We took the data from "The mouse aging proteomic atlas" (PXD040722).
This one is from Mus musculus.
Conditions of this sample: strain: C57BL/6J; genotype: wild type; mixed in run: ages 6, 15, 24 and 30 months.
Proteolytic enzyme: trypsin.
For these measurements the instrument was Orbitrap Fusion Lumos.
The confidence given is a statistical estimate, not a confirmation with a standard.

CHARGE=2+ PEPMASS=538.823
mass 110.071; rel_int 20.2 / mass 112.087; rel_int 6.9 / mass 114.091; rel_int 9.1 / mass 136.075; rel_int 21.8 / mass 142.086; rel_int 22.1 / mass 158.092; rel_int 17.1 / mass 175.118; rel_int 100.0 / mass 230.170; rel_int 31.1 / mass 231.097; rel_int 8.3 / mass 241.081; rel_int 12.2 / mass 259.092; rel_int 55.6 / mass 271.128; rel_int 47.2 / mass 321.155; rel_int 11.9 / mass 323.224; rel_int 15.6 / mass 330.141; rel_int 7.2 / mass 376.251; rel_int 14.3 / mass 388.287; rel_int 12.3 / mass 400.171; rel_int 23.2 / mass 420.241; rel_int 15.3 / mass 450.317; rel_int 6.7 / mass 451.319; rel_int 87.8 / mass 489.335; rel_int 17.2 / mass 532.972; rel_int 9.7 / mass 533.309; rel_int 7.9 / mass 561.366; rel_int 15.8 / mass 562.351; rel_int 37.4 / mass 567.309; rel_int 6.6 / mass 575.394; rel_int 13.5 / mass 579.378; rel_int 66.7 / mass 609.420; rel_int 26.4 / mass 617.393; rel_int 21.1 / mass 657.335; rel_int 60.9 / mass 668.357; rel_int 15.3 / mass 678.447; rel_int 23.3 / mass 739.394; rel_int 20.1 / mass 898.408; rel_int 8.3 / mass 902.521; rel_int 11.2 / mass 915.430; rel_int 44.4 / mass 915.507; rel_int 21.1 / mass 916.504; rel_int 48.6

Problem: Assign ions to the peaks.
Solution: {"175.12": "y1+", "376.25": "b1+", "489.34": "b2+", "617.39": "b3+", "902.52": "b6+", "158.09": "y1-NH3+", "330.14": "y3-NH3+", "112.09": "imm(R-NH3)"}

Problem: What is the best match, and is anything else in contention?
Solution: (tmtpro)-ALQLGDR
Match confidence: 0.95

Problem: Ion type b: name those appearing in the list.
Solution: b1, b2, b3 and b6.